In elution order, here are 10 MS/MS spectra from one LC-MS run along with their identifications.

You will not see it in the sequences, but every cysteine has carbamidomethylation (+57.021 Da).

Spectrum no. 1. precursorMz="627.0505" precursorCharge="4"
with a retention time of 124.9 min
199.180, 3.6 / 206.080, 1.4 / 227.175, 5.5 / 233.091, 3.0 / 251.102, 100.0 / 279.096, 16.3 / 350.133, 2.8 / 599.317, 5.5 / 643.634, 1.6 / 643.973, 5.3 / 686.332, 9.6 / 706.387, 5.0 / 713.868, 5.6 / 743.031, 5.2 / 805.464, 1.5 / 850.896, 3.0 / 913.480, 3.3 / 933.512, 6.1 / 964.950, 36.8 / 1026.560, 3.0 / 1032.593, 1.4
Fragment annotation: [(251.102, "a2+"), (279.096, "b2+"), (350.133, "b3+"), (643.634, "y16+++"), (686.332, "y17+++"), (706.387, "y6+"), (713.868, "y12++"), (743.031, "y19+++"), (805.464, "y7+"), (850.896, "y14++"), (933.512, "y8+"), (964.950, "y16++"), (1032.593, "y9+")]
Matches:
#1 DYAVKPMNCPCHVQVFNQGLK (99%)

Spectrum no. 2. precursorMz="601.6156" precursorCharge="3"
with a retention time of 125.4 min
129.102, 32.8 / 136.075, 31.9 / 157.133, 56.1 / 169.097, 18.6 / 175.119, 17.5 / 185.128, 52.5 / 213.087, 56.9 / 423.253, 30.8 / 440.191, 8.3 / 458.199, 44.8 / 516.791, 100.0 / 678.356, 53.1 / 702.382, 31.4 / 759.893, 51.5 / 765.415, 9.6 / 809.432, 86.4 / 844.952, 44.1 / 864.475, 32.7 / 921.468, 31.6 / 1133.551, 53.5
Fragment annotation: [(175.119, "y1+"), (440.191, "b5-H2O+"), (458.199, "b5+"), (678.356, "y5+"), (1133.551, "y10+")]
Matches:
#1 QAGSNPDPDSGVEQVFR (90%)

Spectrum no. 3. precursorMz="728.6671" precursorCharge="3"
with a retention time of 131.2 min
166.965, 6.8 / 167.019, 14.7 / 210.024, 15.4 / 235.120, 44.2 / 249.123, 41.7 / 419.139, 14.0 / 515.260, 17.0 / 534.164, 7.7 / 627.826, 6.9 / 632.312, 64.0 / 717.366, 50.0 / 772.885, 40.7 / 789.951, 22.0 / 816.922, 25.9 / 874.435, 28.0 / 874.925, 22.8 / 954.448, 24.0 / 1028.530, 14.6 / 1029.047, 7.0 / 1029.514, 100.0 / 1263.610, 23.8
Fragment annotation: [(235.120, "int(PH)"), (249.123, "a2+"), (419.139, "b3-H2O+"), (515.260, "y9++"), (534.164, "b4-H2O+"), (632.312, "y11++"), (717.366, "y13++"), (772.885, "y14-NH3++"), (816.922, "y15++"), (874.435, "y16++"), (954.448, "y17++"), (1029.514, "y9+"), (1263.610, "y11+")]
Matches:
#1 EFCDAQGLPHPHIFSESGR (90%)

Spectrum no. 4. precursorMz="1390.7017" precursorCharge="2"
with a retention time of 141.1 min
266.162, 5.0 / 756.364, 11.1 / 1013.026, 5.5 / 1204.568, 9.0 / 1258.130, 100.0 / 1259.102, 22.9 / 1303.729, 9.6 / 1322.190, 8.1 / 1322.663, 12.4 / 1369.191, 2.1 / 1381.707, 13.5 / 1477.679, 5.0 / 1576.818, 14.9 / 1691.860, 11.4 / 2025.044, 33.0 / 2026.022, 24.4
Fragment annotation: [(266.162, "b2+"), (756.364, "b6+"), (1013.026, "y18++"), (1204.568, "b10+"), (1258.130, "y22++"), (1303.729, "y11+"), (1322.190, "y23++"), (1381.707, "prec-H2O++"), (1477.679, "b13+"), (1576.818, "y14+"), (1691.860, "y15+"), (2025.044, "y18+")]
Matches:
#1 HKPEYTPHVDTGDYIVVINAEQVR (90%)

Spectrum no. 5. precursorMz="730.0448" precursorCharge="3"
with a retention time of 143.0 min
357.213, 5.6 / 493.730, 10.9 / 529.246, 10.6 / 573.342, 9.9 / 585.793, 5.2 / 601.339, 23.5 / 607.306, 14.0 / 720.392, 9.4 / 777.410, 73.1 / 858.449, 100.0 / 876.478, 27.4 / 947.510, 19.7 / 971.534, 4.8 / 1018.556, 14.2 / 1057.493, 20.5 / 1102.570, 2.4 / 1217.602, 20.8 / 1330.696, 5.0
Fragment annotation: [(607.306, "y6+"), (720.392, "y7+"), (777.410, "y8+"), (876.478, "y9+"), (947.510, "y10+"), (1018.556, "y11+"), (1057.493, "b12+")]
Matches:
#1 LDNGSGVTGQGALAAVGLNSGTTK (90%)
Likely interfering peptide: KLDMIPVECVVR/2 at m/z 729.89, with b3+ 357.213, b5+ 601.339, y7+ 858.449, y8+ 971.534, y9+ 1102.570, y10+ 1217.602, y11+ 1330.696

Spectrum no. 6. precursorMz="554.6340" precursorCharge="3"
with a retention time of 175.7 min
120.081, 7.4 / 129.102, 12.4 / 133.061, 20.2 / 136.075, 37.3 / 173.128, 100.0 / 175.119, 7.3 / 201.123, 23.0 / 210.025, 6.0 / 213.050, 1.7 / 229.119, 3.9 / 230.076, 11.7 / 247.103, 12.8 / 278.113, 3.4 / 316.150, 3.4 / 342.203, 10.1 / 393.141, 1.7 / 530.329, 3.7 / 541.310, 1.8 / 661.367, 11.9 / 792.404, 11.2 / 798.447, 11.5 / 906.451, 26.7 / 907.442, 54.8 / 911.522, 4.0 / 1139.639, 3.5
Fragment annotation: [(133.061, "y1+"), (136.075, "imm Y"), (230.076, "y2-NH3+"), (247.103, "y2+"), (342.203, "int(IID)"), (393.141, "y3-NH3+"), (541.310, "b5+"), (798.447, "b8+"), (911.522, "b9+"), (1139.639, "b11+")]
Matches:
#1 VKNQAVSAIIDLYNN (90%)

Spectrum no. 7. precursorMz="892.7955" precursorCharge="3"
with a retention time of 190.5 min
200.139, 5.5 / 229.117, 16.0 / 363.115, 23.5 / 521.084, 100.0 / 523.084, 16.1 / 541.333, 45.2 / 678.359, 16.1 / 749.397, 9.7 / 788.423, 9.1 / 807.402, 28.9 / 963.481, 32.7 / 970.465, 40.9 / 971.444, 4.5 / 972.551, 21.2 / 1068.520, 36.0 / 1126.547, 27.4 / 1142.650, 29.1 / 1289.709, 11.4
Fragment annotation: [(200.139, "int(AK)"), (229.117, "b2+"), (541.333, "b5+"), (678.359, "y6+"), (807.402, "y7+"), (963.481, "y9+"), (970.465, "y17++"), (1068.520, "y19++"), (1126.547, "y10+")]
Matches:
#1 DLAKLPVPKEVCEAYGVEGLEFGR (90%)

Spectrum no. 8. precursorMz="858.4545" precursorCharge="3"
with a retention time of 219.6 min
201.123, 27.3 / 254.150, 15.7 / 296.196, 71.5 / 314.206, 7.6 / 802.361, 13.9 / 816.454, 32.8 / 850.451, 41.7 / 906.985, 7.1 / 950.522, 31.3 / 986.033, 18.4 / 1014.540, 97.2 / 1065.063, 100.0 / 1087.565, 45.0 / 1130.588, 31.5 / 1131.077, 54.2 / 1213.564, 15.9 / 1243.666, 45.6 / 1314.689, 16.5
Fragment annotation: [(201.123, "b2+"), (296.196, "b3-H2O+"), (314.206, "b3+"), (816.454, "y8+"), (850.451, "y16++"), (906.985, "y17++"), (950.522, "y18++"), (986.033, "y19++"), (1014.540, "y20++"), (1065.063, "y21++"), (1130.588, "y22++")]
Matches:
#1 ISLMTGASLGNDLDKQLTEAGVLAR (90%)

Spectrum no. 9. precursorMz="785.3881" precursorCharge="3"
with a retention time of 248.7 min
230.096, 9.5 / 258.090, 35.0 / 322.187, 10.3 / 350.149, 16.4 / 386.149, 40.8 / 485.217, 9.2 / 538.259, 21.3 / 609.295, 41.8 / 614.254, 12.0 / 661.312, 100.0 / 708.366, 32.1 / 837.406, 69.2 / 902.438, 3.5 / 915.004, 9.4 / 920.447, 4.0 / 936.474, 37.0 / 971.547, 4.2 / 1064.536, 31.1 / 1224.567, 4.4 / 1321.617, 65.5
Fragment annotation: [(230.096, "int(PC-CO)"), (258.090, "int(PC)"), (322.187, "y2+"), (350.149, "b2+"), (386.149, "int(PCQ)"), (485.217, "int(PCQV)"), (538.259, "y4+"), (609.295, "y5+"), (661.312, "y11++"), (708.366, "y6+"), (837.406, "y7+"), (902.438, "b8-H2O+"), (920.447, "b8+"), (936.474, "y8+"), (1064.536, "y9+"), (1224.567, "y10+"), (1321.617, "y11+")]
Matches:
#1 YWLESLAGIPCQVEVASEFR (99%)

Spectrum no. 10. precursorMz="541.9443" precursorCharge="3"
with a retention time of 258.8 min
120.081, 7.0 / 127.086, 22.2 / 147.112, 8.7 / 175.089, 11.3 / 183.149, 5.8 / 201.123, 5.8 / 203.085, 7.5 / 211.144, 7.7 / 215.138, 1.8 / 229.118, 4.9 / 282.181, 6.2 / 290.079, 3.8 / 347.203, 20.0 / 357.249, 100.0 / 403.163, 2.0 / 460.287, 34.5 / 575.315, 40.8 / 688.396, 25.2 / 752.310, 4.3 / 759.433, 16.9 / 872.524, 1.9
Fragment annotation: [(120.081, "imm F"), (175.089, "a2+"), (201.123, "int(LD-CO)"), (203.085, "b2+"), (229.118, "int(LD)"), (290.079, "int(CE)"), (347.203, "y3+"), (403.163, "int(LCE)"), (460.287, "y4+"), (575.315, "y5+"), (688.396, "y6+"), (752.310, "b6+"), (759.433, "y7+"), (872.524, "y8+")]
Matches:
#1 AMFLCELALDLATR (99%)

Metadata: Material from Pseudomonas putida KT2440 was analysed. Sample conditions: strain: PaW85 (KT2440 isogenic); material: whole cells; genotype: wild type; medium: M9 glucose + casamino acids; time: mid-log phase. Digestion of the proteins employed trypsin. Acquisition was done on LTQ Orbitrap XL.